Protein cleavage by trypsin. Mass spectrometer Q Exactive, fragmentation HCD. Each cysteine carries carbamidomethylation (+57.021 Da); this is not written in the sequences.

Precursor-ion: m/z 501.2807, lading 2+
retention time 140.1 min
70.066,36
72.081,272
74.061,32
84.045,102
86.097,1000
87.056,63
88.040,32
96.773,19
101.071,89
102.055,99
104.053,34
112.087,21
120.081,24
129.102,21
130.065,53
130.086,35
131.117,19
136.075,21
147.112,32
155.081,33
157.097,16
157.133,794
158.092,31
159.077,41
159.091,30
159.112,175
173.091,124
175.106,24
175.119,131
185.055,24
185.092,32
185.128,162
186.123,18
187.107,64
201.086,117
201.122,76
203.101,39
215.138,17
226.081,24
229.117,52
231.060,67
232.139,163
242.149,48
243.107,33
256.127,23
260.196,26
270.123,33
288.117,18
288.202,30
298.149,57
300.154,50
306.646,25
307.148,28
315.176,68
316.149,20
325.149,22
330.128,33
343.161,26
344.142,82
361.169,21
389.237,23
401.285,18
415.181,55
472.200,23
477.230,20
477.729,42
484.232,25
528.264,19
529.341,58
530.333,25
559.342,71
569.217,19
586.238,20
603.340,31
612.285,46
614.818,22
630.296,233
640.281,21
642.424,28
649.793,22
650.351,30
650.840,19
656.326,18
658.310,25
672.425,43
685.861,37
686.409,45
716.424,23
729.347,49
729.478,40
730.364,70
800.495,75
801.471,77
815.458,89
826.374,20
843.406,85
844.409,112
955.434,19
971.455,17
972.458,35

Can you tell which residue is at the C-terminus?
R, arginine.

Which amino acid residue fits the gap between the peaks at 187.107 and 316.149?
The observed gap, 129.042, agrees with the residue mass of glutamate (E), 129.043.

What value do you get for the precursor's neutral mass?
It is 1000.547 Da, since (m/z − 1.00728) × 2 gives that value.

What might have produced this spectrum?
SVEGVELLR
Assignment confidence: highly likely

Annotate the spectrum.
[(175.119, "y1"), (288.202, "y2"), (401.285, "y3"), (530.333, "y4"), (686.409, "y6"), (815.458, "y7"), (187.107, "b2"), (316.149, "b3"), (158.092, "y1-NH3"), (159.112, "a2"), (415.181, "int EGVE"), (72.081, "imm(V)"), (84.045, "imm(E-H2O)"), (86.097, "imm(L/I)"), (102.055, "imm(E)"), (112.087, "imm(R-NH3)")]